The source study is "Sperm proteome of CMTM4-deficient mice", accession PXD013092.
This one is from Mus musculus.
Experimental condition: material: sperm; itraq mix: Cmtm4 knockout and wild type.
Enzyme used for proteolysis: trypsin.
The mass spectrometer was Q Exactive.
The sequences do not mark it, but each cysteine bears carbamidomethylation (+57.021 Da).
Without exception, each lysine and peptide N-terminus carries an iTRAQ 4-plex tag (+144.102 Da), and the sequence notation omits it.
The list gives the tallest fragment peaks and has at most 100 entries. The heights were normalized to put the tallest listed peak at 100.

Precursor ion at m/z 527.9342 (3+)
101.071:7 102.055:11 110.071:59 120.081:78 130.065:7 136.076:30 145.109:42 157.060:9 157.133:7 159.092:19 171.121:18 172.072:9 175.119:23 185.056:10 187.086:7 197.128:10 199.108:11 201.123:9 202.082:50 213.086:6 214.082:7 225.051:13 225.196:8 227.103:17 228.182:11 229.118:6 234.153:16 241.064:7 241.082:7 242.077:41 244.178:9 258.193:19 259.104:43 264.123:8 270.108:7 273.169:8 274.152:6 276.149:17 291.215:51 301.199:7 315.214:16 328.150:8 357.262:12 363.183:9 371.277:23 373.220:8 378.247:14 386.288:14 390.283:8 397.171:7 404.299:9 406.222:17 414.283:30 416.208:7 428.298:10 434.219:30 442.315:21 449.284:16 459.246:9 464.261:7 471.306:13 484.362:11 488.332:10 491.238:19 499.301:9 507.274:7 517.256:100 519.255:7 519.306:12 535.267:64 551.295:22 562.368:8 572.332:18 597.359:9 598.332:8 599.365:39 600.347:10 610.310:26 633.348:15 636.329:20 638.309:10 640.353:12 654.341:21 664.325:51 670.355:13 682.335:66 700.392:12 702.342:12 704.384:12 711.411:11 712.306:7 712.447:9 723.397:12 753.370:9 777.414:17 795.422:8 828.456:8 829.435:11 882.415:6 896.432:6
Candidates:
- QWLQEAMSAAFR, 99%
PTMs: only the fixed ones; Molecular formula: C68[13C]3H108N19[15N]O19S; Calculated monoisotopic mass: 1580.7891 Da; Mass error: -5.3 ppm; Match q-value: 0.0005; Protein: Hsp70-binding protein 1 (Hspbp1, Q99P31); Residues: 71-82; Residues the ladder does not order: A9-F11
Fragment annotation: 175.119 = y1 | 464.261 = y4 | 551.295 = y5 | 276.149 = y5^2 | 682.335 = y6 | 753.370 = y7 | 882.415 = y8 | 273.169 = b1 | 459.246 = b2 | 572.332 = b3 | 700.392 = b4 | 829.435 = b5 | 664.325 = y6-H2O | 101.071 = Imm-Q | 102.055 = Imm-E | 120.081 = Imm-F | 159.092 = Imm-W | 145.109 = cleaved tag